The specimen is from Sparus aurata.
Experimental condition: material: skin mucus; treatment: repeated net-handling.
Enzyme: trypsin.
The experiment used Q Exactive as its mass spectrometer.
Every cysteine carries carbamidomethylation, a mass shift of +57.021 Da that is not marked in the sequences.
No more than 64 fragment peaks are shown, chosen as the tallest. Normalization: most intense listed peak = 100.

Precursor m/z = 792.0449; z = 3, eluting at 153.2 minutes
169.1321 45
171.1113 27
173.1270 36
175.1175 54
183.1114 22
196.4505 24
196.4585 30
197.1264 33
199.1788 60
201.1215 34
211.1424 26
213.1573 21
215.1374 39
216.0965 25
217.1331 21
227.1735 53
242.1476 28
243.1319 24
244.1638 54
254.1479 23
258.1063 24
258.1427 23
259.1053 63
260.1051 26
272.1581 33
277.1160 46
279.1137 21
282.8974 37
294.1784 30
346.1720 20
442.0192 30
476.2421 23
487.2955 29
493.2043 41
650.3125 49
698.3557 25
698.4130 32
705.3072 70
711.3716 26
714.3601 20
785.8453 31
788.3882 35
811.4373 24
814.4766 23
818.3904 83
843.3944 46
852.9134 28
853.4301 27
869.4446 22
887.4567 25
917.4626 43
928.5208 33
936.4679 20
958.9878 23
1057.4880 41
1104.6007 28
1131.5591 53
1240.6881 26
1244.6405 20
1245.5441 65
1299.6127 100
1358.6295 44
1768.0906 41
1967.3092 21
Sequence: (ac)-SFFSFGQSAEIDVVLNDAETR (prob. 0.90)
PTMs: acetylation on the N-terminus; Chemical formula: C105H156N26O37; Precursor error: +0.2 ppm; Intensity explained: 22%; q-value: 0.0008; Order taken from the database: S1-F2, F3-E10, D12-V13, N16-D17, A18-T20
Annotated peaks: 818.3904 -> y7+, 705.3072 -> y6+, 259.1053 -> b2-H2O+, 175.1175 -> y1+, 1131.5591 -> y10+, 277.1160 -> b2+, 917.4626 -> y8+, 493.2043 -> b4-H2O+, 476.2421 -> y4+, 1244.6405 -> y11+